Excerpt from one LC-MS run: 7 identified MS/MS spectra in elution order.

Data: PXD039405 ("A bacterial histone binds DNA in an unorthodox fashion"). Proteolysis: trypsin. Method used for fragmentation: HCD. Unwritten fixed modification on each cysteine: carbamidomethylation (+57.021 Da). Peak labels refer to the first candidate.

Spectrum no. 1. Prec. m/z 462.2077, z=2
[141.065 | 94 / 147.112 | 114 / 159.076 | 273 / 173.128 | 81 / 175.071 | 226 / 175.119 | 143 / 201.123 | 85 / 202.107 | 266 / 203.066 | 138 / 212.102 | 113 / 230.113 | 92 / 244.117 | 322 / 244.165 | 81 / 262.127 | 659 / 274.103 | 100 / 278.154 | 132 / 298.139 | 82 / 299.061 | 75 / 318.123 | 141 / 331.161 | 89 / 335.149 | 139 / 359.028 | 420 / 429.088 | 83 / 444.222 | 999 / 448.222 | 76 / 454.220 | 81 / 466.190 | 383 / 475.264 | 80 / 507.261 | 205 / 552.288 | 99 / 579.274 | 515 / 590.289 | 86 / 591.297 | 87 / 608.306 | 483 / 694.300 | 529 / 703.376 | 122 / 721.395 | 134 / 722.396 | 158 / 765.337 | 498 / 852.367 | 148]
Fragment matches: 175.119 -> y1 | 335.149 -> y2 | 466.190 -> y3 | 579.274 -> y4 | 694.300 -> y5 | 765.337 -> y6 | 852.367 -> y7 | 159.076 -> b2 | 230.113 -> b3 | 318.123 -> y2-NH3 | 141.065 -> b2-H2O | 212.102 -> b3-H2O | 274.103 -> internal-SAD
Likeliest peptide: ASADLMCR
Est. probability: 99%
Lower-ranked matches: none found

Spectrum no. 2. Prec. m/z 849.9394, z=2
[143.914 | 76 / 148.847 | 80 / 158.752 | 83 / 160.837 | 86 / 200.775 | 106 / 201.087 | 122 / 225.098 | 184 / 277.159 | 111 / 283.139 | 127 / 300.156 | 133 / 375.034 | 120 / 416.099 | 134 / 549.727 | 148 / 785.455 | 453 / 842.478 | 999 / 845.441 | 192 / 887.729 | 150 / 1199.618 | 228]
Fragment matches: 785.455 -> y7 | 842.478 -> y8 | 201.087 -> b2 | 300.156 -> b3
Likeliest peptide: AEVNSENLGPTLAEVR
Est. probability: 90%
Lower-ranked matches: none found

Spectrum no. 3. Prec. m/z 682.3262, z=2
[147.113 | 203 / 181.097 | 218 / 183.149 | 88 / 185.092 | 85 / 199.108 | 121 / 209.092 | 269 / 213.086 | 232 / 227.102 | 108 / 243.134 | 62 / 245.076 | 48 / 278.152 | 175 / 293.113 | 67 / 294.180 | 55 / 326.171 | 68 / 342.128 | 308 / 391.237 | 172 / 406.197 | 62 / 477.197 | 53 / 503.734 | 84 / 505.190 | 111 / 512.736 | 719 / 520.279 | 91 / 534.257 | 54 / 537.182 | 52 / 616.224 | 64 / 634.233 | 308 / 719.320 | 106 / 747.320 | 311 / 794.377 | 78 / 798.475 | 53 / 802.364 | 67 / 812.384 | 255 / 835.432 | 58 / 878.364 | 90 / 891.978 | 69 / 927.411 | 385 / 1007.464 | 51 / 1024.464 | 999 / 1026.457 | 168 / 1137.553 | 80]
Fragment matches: 147.113 -> y1 | 278.152 -> y2 | 391.237 -> y3 | 520.279 -> y4 | 812.384 -> y6 | 927.411 -> y7 | 1024.464 -> y8 | 512.736 -> y8²⁺ | 1137.553 -> y9 | 227.102 -> b2 | 794.377 -> y6-H2O | 503.734 -> y8-H2O²⁺ | 209.092 -> b2-H2O | 534.257 -> b5-H2O | 199.108 -> a2 | 185.092 -> internal-PD-CO | 213.086 -> internal-PD | 243.134 -> internal-EL | 245.076 -> internal-DE | 293.113 -> internal-EY | 326.171 -> internal-LPD | 342.128 -> internal-PDE | 406.197 -> internal-YEL | 505.190 -> internal-PDEY | 537.182 -> internal-DEYE | 634.233 -> internal-PDEYE | 747.320 -> internal-PDEYEL
Likeliest peptide: EPLPDEYELMK
Est. probability: 99%
Lower-ranked matches: none found

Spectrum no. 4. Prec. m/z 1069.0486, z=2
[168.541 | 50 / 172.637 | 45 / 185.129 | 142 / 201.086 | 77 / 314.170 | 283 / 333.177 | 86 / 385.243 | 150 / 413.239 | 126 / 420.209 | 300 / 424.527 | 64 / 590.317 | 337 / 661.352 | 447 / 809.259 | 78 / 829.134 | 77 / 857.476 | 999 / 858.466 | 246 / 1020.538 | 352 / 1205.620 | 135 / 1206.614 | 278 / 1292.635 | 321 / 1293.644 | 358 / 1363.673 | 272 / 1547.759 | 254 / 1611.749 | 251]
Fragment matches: 333.177 -> y3 | 420.209 -> y4 | 590.317 -> y6 | 661.352 -> y7 | 857.476 -> y9 | 1020.538 -> y10 | 1205.620 -> y12 | 1292.635 -> y13 | 1363.673 -> y14 | 1611.749 -> y16 | 185.129 -> b2 | 314.170 -> b3 | 413.239 -> b4 | 1547.759 -> b15 | 385.243 -> a4 | 201.086 -> internal-AE | 1293.644 -> y13+i
Likeliest peptide: LAEVLTM[Oxidation]ASGQYPVAGLSGEK
Est. probability: 99%
Lower-ranked matches: none found

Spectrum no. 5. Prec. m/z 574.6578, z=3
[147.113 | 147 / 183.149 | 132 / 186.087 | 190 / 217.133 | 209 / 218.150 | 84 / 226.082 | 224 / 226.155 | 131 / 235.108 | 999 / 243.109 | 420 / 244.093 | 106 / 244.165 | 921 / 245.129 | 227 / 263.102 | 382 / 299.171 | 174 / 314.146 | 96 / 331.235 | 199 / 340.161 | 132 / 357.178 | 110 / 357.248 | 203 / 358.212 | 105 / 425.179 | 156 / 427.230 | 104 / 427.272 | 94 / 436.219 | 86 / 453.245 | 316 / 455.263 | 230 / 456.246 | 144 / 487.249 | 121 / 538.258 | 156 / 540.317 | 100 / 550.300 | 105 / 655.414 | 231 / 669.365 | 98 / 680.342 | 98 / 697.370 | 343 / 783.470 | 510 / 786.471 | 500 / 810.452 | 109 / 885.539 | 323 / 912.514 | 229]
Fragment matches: 147.113 -> y1 | 244.165 -> y2 | 357.248 -> y3 | 655.414 -> y6 | 783.470 -> y8 | 912.514 -> y9 | 243.109 -> b2 | 340.161 -> b3 | 453.245 -> b4 | 550.300 -> b5 | 697.370 -> b6 | 810.452 -> b7 | 226.155 -> y2-H2O | 226.082 -> b2-NH3 | 436.219 -> b4-NH3 | 680.342 -> b6-NH3 | 186.087 -> internal-GQ | 217.133 -> internal-PF-CO | 245.129 -> internal-PF | 299.171 -> internal-GQI | 314.146 -> internal-GAGQ | 358.212 -> internal-LPF | 455.263 -> internal-PLPF
Likeliest peptide: NQPLPFLEGAGQIIPK
Est. probability: 99%
Lower-ranked matches: none found

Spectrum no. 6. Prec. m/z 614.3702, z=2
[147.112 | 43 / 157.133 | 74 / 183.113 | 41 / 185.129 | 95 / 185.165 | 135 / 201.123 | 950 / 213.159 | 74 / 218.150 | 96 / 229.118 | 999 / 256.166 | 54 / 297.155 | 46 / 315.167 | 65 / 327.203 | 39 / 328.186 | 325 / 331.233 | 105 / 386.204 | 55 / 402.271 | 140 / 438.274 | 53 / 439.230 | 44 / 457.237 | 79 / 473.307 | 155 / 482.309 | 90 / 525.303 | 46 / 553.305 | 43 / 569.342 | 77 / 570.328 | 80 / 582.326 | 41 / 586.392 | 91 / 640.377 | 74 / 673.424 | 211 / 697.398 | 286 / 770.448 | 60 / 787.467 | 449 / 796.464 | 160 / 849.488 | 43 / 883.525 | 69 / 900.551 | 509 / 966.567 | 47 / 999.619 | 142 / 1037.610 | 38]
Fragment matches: 147.112 -> y1 | 218.150 -> y2 | 331.233 -> y3 | 402.271 -> y4 | 473.307 -> y5 | 586.392 -> y6 | 673.424 -> y7 | 787.467 -> y8 | 900.551 -> y9 | 999.619 -> y10 | 229.118 -> b2 | 328.186 -> b3 | 883.525 -> y9-NH3 | 201.123 -> a2 | 157.133 -> internal-IA-CO | 185.129 -> internal-IA | 185.165 -> internal-LV-CO | 213.159 -> internal-LV | 256.166 -> internal-IAA | 297.155 -> internal-LNS-H2O | 315.167 -> internal-LNS | 327.203 -> internal-VLN | 386.204 -> internal-NSIA
Likeliest peptide: DLVLNSIAALAK
Est. probability: 99%
Lower-ranked matches: none found

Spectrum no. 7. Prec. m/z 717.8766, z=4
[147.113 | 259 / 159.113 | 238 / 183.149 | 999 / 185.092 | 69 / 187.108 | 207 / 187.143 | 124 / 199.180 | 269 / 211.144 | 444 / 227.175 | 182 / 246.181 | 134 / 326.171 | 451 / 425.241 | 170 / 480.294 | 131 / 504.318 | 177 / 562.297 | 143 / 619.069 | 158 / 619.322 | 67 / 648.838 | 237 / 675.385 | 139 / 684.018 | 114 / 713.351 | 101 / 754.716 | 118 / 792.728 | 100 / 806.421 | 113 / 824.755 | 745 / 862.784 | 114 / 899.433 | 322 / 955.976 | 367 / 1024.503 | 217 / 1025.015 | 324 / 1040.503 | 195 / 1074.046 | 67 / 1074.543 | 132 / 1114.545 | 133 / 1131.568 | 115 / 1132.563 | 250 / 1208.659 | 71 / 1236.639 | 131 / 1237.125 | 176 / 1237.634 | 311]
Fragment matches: 147.113 -> y1 | 246.181 -> y2 | 326.171 -> y5²⁺ | 899.433 -> y14²⁺ | 955.976 -> y15²⁺ | 1024.503 -> y16²⁺ | 1074.046 -> y17²⁺ | 1131.568 -> y18²⁺ | 754.716 -> y18³⁺ | 1236.639 -> y20²⁺ | 824.755 -> y20³⁺ | 187.108 -> b2 | 159.113 -> a2 | 425.241 -> internal-PLDV | 562.297 -> internal-PLDVH | 675.385 -> internal-PLDVHL | 1074.543 -> y17²⁺+i
Likeliest peptide: VSPLPLDVHLMIEEPERYVEEFVK
Est. probability: 85%
Lower-ranked matches: another sequence or form (confidence 15%)